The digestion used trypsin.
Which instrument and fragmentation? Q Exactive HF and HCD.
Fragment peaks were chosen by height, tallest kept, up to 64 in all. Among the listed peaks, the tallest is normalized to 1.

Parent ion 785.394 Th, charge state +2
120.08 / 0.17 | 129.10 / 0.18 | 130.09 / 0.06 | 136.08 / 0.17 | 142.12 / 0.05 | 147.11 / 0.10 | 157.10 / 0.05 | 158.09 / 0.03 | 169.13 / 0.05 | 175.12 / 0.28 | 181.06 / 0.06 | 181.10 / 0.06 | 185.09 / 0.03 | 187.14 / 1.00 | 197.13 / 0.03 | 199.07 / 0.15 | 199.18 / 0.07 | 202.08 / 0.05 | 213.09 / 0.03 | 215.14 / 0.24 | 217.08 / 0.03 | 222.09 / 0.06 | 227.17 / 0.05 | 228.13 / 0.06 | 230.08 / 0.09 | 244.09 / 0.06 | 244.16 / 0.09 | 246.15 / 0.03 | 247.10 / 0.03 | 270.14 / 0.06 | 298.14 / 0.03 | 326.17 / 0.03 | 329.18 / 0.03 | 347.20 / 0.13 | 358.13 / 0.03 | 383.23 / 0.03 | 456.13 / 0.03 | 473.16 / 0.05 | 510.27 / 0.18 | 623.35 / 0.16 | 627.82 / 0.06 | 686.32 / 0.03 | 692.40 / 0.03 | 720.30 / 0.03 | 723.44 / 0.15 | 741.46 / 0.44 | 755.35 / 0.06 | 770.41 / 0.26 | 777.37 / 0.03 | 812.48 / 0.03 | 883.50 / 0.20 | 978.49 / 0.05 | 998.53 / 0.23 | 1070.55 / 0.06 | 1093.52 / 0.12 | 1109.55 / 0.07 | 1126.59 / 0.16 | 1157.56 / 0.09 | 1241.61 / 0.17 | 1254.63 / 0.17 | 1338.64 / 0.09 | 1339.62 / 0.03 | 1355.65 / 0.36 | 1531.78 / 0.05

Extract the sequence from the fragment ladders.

Precursor m/z 785.394 at 2+ works out to 1568.773 Da neutral mass.

Stepping through the y ions from the C-terminus, beginning from water plus a proton (19.018):
y1 175.12: +156.10 = R
y2 246.15: +71.03 = A
y3 347.20: +101.05 = T
y4 510.27: +163.07 = Y
y5 623.35: +113.08 = L/I
y6 770.41: +147.06 = F
y7 883.50: +113.09 = L/I
y8 998.53: +115.03 = D
y9 1126.59: +128.06 = Q
y10 1241.61: +115.02 = D
y11 1355.65: +114.04 = N
Remaining mass between the last y ion and MH+: 214.13 = a gap, perhaps L/I + T

b ladder, starting at 1.007 for a proton, read from the N-terminus:
b2 215.14: +214.13 = a gap, perhaps L/I + T
b3 329.18: +114.04 = N

Reading, N- to C-terminus: <214.13>NDQDLFLYTAR (unresolved stretches are given as masses). Any L could be I.

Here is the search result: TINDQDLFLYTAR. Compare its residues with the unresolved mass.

TI accounts for the 214.13 gap (calc. 214.132).
Peptide mass: 1568.783 Da (calculated).

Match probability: 0.99
Peak annotations:
m/z 175.12: y(1)
m/z 246.15: y(2)
m/z 347.20: y(3)
m/z 510.27: y(4)
m/z 623.35: y(5)
m/z 770.41: y(6)
m/z 883.50: y(7)
m/z 998.53: y(8)
m/z 1126.59: y(9)
m/z 1241.61: y(10)
m/z 1355.65: y(11)
m/z 215.14: b(2)
m/z 329.18: b(3)
m/z 158.09: y(1)-NH3
m/z 1109.55: y(9)-NH3
m/z 1338.64: y(11)-NH3
m/z 197.13: b(2)-H2O
m/z 187.14: a(2)
m/z 202.08: internal-ND-CO
m/z 228.13: internal-IN
m/z 230.08: internal-ND
m/z 244.09: internal-DQ
m/z 358.13: internal-NDQ
m/z 473.16: internal-NDQD
m/z 120.08: immonium F
m/z 136.08: immonium Y